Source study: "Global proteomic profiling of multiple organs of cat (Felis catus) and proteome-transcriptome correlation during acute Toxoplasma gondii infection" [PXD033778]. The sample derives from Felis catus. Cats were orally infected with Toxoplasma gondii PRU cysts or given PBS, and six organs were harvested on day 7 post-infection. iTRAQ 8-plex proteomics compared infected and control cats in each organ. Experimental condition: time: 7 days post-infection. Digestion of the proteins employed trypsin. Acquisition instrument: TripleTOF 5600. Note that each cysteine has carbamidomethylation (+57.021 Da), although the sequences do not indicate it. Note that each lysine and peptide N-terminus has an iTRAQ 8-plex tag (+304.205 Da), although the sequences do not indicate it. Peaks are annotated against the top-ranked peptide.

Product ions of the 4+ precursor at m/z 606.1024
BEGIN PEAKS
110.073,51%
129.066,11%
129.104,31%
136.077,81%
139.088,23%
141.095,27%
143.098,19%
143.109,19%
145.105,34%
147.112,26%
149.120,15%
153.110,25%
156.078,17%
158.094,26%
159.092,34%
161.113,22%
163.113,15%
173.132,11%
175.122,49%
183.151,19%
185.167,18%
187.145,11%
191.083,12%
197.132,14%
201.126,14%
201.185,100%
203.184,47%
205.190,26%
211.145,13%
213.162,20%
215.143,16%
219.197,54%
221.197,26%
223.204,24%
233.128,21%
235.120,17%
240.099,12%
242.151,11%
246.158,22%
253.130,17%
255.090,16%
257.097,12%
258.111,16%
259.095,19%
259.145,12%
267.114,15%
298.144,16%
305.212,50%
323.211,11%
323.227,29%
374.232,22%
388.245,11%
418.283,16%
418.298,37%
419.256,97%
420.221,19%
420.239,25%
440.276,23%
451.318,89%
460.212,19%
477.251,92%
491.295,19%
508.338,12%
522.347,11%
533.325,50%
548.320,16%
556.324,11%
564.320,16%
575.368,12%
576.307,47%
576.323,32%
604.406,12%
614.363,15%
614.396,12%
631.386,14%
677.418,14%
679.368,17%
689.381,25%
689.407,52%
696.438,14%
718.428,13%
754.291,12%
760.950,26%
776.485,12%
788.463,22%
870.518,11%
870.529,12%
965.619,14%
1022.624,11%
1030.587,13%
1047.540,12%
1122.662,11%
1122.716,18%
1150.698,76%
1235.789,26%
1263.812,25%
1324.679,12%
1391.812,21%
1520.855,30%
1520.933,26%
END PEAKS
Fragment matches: 1150.698 -> b5 | 533.325 -> b2 | 305.212 -> tag ion | 175.122 -> y1 | 576.307 -> y6 | 418.298 -> b1 | 760.950 -> b8²⁺ | 158.094 -> y1-NH3 | 1235.789 -> a6 | 689.381 -> y7 | 1263.812 -> b6 | 788.463 -> y8 | 460.212 -> y5-NH3 | 420.221 -> y4 | 1122.716 -> a5 | 696.438 -> b7²⁺ | 965.619 -> b3 | 1030.587 -> y10 | 259.145 -> y2-NH3
Candidate peptides:
- LDKGQIQEIVLVGGSTR | 90%
Mods: only the fixed ones
Chemical formula: C92[13C]14H185N29[15N]2O32
Monoisotopic mass: 2420.4212 Da
Mass error: -16.8 ppm
Intensity explained: 23%
From protein: Heat shock protein family A (Hsp70) member 2 (HSPA2, A0ABI8A679)
Protein positions: 329-345
Protein's organism: Felis catus
Order taken from the database: G4-Q5, V12-G13, G14-T16